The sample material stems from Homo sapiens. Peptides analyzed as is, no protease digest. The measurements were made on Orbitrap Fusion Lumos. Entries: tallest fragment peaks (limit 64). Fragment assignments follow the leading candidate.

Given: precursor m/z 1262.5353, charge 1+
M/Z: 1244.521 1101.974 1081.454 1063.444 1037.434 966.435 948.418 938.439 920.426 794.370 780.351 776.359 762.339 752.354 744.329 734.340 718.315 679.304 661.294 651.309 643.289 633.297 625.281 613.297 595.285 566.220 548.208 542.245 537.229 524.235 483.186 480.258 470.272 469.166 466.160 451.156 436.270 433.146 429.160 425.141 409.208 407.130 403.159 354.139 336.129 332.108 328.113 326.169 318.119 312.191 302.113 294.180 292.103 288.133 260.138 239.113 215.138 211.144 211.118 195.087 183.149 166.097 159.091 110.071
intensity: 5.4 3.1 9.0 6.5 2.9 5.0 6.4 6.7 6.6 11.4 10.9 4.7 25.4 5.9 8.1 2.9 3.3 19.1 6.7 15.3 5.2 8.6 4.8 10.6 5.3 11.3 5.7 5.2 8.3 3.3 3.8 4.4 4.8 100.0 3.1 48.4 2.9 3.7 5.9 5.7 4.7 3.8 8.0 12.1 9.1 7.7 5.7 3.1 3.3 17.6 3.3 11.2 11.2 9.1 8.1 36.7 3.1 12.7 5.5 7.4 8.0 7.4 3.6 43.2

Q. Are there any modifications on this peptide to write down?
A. Negative.

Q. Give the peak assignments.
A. 110.071 is Imm-H, 159.091 is Imm-W, 183.149 is int PL-CO, 211.118 is a2, 211.144 is int PL, 215.138 is int LT, 239.113 is b2, 260.138 is int TW-CO, 288.133 is int TW, 294.180 is int PLT-H2O, 302.113 is int WD, 312.191 is int PLT, 326.169 is int DPL, 328.113 is int DDP, 332.108 is int TDD, 354.139 is b3, 403.159 is int TWD, 429.160 is int TDDP, 469.166 is b4, 483.186 is y3, 548.208 is b5-H2O, 566.220 is b5, 613.297 is int PLTWD, 651.309 is a6, 661.294 is b6-H2O, 679.304 is b6, 752.354 is a7, 762.339 is b7-H2O, 776.359 is y6-H2O, 780.351 is b7, 794.370 is y6, 938.439 is a8, 948.418 is b8-H2O, 966.435 is b8, 1063.444 is b9-H2O, 1081.454 is b9, 1244.521 is prec-H2O

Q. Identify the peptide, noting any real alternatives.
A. HTDDPLTWDY
Match confidence: 99%
Also possible: -